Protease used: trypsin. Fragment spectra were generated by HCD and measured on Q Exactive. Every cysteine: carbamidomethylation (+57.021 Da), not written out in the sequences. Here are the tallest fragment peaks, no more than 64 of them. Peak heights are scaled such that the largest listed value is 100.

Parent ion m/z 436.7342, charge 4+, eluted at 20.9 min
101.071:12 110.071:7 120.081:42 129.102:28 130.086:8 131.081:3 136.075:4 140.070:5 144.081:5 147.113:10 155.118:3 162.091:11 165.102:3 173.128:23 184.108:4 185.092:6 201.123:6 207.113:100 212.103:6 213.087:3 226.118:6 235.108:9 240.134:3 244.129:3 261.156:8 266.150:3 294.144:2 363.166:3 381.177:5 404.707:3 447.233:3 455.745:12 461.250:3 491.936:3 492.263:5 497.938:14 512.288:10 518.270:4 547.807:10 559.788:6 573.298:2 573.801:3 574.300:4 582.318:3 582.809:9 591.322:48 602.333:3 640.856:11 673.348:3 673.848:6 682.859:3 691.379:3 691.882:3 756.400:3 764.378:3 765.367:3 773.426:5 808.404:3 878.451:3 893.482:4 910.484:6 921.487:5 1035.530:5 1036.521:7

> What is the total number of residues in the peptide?
Residues: 15.

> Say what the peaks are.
[(101.071, "immonium Q"), (110.071, "immonium H"), (120.081, "immonium F"), (129.102, "y(1)-H2O"), (130.086, "y(1)-NH3"), (131.081, "y(2)^2"), (147.113, "y(1)"), (173.128, "int(TV-CO)"), (201.123, "int(TV)"), (207.113, "a(2)"), (235.108, "b(2)"), (244.129, "y(2)-NH3"), (261.156, "y(2)"), (363.166, "b(3)"), (447.233, "y(7)-NH3^2"), (455.745, "y(7)^2"), (512.288, "y(8)^2"), (547.807, "y(9)^2"), (582.318, "y(10)-H2O^2"), (582.809, "y(10)-NH3^2"), (591.322, "y(10)^2"), (640.856, "y(11)^2"), (691.379, "y(12)^2"), (691.882, "y(12)^2+i"), (756.400, "y(6)-NH3"), (773.426, "y(6)"), (910.484, "y(7)")]

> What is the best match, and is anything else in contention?
SFQTVSALHRENLNK (confidence 99%)